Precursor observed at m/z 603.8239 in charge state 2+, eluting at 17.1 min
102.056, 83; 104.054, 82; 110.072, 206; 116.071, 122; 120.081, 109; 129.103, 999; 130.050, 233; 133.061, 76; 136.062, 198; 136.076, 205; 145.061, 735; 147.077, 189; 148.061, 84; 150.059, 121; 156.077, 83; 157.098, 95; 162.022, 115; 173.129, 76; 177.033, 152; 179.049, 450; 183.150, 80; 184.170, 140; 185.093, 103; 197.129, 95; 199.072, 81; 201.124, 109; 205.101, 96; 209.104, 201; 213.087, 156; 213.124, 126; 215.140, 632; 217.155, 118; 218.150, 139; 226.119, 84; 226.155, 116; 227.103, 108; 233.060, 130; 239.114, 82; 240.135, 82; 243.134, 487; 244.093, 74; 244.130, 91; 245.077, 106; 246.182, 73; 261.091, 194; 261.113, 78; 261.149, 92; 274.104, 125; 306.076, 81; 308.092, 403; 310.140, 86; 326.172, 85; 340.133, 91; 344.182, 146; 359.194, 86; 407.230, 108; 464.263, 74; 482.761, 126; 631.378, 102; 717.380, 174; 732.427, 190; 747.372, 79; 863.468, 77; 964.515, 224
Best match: LETMTGEKVKA
Estimated probability: 0.99
Modifications: none
Molecular formula: C51H91N13O18S
Monoisotopic mass: 1205.6326 Da
Precursor error: +0.6 ppm
Share of listed intensity explained: 24%
Backbone bonds with an ion: 5 of 10
Protein match: Fatty acid-binding protein, liver (Fabp1, P12710)
Location: 71-81
Taxon: Mus musculus
Neutral mass: 1205.633 Da
Residues whose order the peaks leave open: L1-E2, G6-V9, K10-A11
Fragment annotation: 102.056 immonium E | 104.054 immonium M | 201.124 y2-NH3 | 215.140 a2 | 218.150 y2 | 243.134 b2 | 326.172 b3-H2O | 344.182 b3 | 482.761 y9++ | 631.378 y6 | 732.427 y7 | 863.468 y8 | 964.515 y9

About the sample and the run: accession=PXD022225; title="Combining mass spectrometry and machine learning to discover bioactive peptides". The biological source of the sample is Mus musculus. Digestion protocol: none (no protease). Which fragmentation method? HCD.